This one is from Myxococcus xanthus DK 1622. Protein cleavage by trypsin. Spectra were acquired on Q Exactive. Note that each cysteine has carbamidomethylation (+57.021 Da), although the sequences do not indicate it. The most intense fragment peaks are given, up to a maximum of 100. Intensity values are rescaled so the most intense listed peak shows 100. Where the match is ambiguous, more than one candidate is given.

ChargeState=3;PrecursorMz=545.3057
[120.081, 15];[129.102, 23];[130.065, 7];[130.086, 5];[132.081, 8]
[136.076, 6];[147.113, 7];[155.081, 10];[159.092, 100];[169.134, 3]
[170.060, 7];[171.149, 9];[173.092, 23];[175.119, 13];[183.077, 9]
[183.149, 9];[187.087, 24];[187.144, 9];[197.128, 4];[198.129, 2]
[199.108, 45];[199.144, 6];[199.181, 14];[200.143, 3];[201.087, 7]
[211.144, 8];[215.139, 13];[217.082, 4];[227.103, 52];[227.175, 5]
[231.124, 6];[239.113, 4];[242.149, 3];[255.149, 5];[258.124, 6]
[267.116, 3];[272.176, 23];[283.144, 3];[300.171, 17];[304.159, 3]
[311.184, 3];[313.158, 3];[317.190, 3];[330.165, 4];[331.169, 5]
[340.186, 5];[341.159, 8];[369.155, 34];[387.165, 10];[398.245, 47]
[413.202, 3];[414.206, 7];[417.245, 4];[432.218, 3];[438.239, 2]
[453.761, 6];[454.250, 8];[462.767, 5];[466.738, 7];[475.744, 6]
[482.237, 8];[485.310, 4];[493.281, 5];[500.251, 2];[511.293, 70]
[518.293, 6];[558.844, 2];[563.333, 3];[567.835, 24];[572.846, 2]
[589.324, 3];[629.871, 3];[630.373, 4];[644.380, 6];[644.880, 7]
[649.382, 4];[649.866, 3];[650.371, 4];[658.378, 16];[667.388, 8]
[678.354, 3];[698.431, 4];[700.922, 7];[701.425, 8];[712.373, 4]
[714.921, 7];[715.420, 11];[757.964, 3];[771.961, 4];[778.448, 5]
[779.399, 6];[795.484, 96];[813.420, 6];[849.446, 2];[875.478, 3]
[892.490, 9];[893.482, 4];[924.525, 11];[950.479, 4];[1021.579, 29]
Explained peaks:
- y1, 147.113
- y4, 485.310
- y6, 698.431
- y7, 795.484
- y7²⁺, 398.245
- y8, 924.525
- y8²⁺, 462.767
- y9, 1021.579
- y9²⁺, 511.293
- y10²⁺, 567.835
- b2, 201.087
- b3, 387.165
- b4, 500.251
- y1-H2O, 129.102
- y1-NH3, 130.086
- y8-H2O²⁺, 453.761
- y8-NH3²⁺, 454.250
- b2-H2O, 183.077
- b3-H2O, 369.155
- b4-H2O, 482.237
- a2, 173.092
- int. PG, 155.081
- int. LP-CO, 183.149
- int. PE-CO, 199.108
- int. LL-CO, 199.181
- int. LP, 211.144
- int. PE, 227.103
- int. LL, 227.175
- int. LQ, 242.149
- int. AW, 258.124
- int. WL-CO, 272.176
- int. WL, 300.171
- int. PGR, 311.184
- int. LPE, 340.186
- int. PGRPLQ, 649.382
- imm(W), 159.092
Possible identities:
#1 EAWLLPEPGRPLQK [near certain, 99%]
Modifications: none
Chemical formula: C76H120N20O20
Error: -2.1 ppm
Share of listed intensity explained: 66%
Protein's organism: Myxococcus xanthus
Observed mass: 1632.895 Da
Stretches of unproven order: E1-A2, G9-R10, P11-Q13